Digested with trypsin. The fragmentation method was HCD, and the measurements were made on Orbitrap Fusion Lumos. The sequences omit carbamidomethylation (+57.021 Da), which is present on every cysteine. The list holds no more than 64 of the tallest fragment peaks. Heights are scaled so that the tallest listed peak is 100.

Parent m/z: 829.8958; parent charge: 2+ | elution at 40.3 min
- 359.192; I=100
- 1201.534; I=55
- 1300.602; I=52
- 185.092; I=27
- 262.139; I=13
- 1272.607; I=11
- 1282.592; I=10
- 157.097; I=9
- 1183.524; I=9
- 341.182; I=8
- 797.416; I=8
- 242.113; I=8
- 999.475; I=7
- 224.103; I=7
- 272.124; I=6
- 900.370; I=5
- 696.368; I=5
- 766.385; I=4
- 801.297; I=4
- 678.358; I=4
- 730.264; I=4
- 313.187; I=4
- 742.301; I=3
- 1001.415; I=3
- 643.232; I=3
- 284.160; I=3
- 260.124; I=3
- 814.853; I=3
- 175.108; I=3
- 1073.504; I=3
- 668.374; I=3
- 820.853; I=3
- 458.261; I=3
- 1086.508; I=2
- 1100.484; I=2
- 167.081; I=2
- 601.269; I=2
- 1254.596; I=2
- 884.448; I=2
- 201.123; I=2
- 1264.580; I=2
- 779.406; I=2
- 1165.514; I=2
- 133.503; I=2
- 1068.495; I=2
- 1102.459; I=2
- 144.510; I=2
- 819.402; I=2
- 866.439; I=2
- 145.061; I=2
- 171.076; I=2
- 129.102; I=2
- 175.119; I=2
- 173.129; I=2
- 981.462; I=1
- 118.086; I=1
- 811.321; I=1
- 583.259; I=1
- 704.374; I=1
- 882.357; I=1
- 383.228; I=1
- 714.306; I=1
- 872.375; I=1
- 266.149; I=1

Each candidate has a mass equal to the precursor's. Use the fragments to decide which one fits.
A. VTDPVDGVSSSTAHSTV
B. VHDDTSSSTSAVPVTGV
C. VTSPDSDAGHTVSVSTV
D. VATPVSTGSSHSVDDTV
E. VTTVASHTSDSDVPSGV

E, which is VTTVASHTSDSDVPSGV.

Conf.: almost certain
Ion assignments:
118.086 → y(1)
145.061 → int SG
157.097 → y(2)-H2O
167.081 → int PS-H2O
173.129 → a(2)
175.108 → y(2)
185.092 → int PS
201.123 → b(2)
224.103 → int PSG-H2O
242.113 → int PSG
262.139 → y(3)
284.160 → b(3)-H2O
341.182 → y(4)-H2O
359.192 → y(4)
383.228 → b(4)-H2O
458.261 → y(5)
601.269 → b(12)²⁺
668.374 → a(7)
678.358 → b(7)-H2O
696.368 → b(7)
779.406 → b(8)-H2O
797.416 → b(8)
866.439 → b(9)-H2O
884.448 → b(9)
981.462 → b(10)-H2O
999.475 → b(10)
1068.495 → b(11)-H2O
1086.508 → b(11)
1100.484 → y(11)
1183.524 → b(12)-H2O
1201.534 → b(12)
1272.607 → a(13)
1282.592 → b(13)-H2O
1300.602 → b(13)